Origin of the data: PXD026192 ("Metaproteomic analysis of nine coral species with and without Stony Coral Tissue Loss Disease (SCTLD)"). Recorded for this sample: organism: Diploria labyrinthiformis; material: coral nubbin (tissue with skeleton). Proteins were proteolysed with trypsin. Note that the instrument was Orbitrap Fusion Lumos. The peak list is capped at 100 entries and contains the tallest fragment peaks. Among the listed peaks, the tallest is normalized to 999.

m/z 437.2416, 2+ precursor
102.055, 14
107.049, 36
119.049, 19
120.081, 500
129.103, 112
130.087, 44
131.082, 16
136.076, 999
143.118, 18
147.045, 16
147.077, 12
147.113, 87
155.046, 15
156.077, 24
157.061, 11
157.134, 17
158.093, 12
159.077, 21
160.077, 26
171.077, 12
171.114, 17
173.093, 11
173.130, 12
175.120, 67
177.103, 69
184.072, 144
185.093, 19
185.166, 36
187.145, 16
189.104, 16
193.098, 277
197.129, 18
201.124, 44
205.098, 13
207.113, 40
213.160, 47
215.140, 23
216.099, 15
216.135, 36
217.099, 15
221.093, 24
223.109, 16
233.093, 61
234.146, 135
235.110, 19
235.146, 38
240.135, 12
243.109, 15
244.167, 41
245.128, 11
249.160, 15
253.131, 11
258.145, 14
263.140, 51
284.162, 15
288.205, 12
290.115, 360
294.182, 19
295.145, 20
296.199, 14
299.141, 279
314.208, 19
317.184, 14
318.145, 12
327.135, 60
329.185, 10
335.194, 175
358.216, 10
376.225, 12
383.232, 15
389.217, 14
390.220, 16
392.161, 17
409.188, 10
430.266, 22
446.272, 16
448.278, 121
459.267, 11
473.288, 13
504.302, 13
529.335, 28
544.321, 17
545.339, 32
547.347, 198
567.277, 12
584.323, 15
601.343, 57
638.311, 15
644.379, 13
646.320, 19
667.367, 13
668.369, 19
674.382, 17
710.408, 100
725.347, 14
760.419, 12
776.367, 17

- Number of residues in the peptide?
  Number of residues: 7.

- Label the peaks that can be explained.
  147.11 -> y1; 234.15 -> y2; 335.19 -> y3; 448.28 -> y4; 547.35 -> y5; 710.41 -> y6; 327.14 -> b2; 129.10 -> y1-H2O; 130.09 -> y1-NH3; 216.14 -> y2-H2O; 317.18 -> y3-H2O; 430.27 -> y4-H2O; 529.34 -> y5-H2O; 299.14 -> a2; 185.17 -> VL-CO internal; 187.15 -> LT-CO internal; 197.13 -> LT-H2O internal; 213.16 -> VL internal; 215.14 -> LT internal; 235.15 -> YV-CO internal; 263.14 -> YV internal; 296.20 -> VLT-H2O internal; 314.21 -> VLT internal; 376.23 -> YVL internal; 136.08 -> Imm-Y

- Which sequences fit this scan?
  YYVLTSK
Confidence: high